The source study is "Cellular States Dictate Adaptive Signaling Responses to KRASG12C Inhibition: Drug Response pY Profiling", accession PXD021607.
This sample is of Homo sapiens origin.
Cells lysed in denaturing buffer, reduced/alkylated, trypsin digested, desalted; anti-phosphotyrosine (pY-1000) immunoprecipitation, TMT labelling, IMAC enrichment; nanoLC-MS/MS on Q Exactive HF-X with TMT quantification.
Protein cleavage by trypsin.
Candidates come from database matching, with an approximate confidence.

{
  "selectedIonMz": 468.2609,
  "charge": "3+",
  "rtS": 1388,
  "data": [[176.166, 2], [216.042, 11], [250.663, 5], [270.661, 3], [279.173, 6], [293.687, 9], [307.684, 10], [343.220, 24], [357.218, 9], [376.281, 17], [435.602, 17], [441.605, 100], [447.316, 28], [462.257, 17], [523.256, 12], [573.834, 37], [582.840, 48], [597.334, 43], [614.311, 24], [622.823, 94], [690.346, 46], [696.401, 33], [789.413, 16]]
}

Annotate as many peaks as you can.
376.281 -> y1, 447.316 -> y2, 690.346 -> y3, 789.413 -> y4, 250.663 -> b2++, 279.173 -> b3++, 307.684 -> b4++, 357.218 -> b5++, 270.661 -> b3-NH3++, 597.334 -> b4-NH3, 696.401 -> b5-NH3, 435.602 -> prec-H3PO4+++, 462.257 -> prec-H2O+++, 216.042 -> imm. Y(ph)

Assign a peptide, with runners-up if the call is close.
#1 [TMT6plex]-NRGGVY[Phospho]AK[TMT6plex] | 99%

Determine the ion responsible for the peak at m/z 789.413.
The ion at m/z 789.413 is y4, corresponding to the last 4 residues (VYAK), charge 1+.

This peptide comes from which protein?
Phospholipid-transporting ATPase IC (ATP8B1, O43520), residues 774 to 781.

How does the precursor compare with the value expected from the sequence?
With a calculated m/z of 468.2585, the error comes to +5.2 ppm.

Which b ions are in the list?
b2, b3, b4 and b5.